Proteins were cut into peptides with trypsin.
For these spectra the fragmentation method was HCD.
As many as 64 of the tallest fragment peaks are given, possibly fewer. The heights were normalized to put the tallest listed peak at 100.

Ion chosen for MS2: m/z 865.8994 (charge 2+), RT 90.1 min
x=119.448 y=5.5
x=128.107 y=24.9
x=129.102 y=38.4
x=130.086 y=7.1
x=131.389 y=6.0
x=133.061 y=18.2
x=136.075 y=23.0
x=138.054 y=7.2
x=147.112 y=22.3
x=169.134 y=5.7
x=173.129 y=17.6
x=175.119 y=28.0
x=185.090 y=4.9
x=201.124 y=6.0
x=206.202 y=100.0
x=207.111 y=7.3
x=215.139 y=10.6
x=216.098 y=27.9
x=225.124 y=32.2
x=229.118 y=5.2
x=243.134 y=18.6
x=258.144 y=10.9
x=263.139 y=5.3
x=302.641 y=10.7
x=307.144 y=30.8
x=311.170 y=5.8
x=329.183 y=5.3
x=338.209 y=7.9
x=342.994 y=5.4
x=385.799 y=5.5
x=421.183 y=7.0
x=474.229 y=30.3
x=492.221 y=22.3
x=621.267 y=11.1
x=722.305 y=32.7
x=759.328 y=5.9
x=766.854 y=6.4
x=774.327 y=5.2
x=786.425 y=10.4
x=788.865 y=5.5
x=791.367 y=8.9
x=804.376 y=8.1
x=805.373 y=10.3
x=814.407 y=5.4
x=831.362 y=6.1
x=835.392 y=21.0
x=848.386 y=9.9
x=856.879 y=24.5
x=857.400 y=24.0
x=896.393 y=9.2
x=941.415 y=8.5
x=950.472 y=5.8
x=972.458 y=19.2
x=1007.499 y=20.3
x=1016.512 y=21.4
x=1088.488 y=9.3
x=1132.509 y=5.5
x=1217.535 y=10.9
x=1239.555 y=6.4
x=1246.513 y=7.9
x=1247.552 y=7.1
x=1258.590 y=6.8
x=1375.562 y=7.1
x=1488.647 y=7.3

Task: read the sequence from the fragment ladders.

The precursor ion at m/z 865.8994 carries charge 2+, so its neutral mass is 1729.784 Da.

Here is the y series, read from the C-terminus and starting from water plus a proton (19.018):
y1 147.112: +128.094 = K
y2 307.144: +160.032 = C(+57.02)
y3 421.183: +114.039 = N
y4 492.221: +71.038 = A
y5 621.267: +129.046 = E
y6 722.305: +101.038 = T
y7 835.392: +113.087 = L/I
y8 972.458: +137.066 = H
y10 1246.513: +274.055 = a gap that could be C(+57.02) + N
y11 1375.562: +129.049 = E
y12 1488.647: +113.085 = L/I
From the final y ion to the whole peptide (MH+): 242.14 = a gap that could be E + L/I, or K + N

b series read N-terminus first; origin at a proton (1.007):
b2 243.134: +242.127 = a gap that could be E + L/I, or K + N
b? 759.328: +516.194 = a gap of unknown composition
b? 896.393: +137.065 = H
b? 1239.555: +343.162 = a gap of unknown composition

So far the sequence reads <gap 242.127>LE<gap 274.055>HLTEANC[Carbamidomethyl]K, with masses in place of the unread parts. I and L are not distinguished.

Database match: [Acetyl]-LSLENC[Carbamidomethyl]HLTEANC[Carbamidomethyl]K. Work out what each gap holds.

[Acetyl]-LS accounts for the 242.127 gap (calc. 242.127).
NC[Carbamidomethyl] accounts for the 274.055 gap (calc. 274.074).
The peptide's calculated mass is 1729.776 Da.

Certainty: high, 99%
Peak labels: a1 (128.107), y1-H2O (129.102), y1-NH3 (130.086), y1 (147.112), a2 (215.139), b2-H2O (225.124), b2 (243.134), y2 (307.144), b3-H2O (338.209), y3 (421.183), y4 (492.221), y5 (621.267), y6 (722.305), b6 (759.328), y7 (835.392), prec-H2O²⁺ (856.879), b7 (896.393), y8 (972.458), y9 (1132.509), b10 (1239.555), y10 (1246.513), y11 (1375.562), y12 (1488.647)